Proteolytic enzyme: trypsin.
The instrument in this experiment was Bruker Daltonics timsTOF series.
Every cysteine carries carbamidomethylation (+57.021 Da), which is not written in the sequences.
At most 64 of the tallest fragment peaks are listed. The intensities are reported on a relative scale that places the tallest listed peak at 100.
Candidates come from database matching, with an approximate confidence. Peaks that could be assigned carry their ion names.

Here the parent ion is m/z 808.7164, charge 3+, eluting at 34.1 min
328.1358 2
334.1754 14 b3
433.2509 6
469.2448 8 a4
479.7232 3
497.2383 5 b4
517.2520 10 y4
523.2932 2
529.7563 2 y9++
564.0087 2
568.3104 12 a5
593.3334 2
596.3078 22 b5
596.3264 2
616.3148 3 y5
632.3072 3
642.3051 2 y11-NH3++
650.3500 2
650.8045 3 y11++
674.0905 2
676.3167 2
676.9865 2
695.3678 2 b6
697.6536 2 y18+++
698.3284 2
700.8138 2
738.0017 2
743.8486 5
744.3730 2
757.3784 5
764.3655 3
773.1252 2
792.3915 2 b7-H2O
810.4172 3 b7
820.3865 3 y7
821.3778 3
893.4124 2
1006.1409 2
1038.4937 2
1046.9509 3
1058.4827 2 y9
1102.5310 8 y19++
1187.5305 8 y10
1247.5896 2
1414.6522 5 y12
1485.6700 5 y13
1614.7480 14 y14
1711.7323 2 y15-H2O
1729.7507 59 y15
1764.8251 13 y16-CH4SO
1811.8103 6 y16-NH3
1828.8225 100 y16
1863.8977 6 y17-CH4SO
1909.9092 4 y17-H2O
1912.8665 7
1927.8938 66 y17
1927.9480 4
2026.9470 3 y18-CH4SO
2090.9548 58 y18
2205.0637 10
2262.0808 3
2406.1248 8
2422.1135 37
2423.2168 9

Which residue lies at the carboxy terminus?
Arginine [R].

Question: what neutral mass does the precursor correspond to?
2423.127 Da, where the mass equals 3 times (m/z − 1.00728).

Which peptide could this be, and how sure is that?
YGLYVVDEANIETHGM[Oxidation]VPMNR [0.99]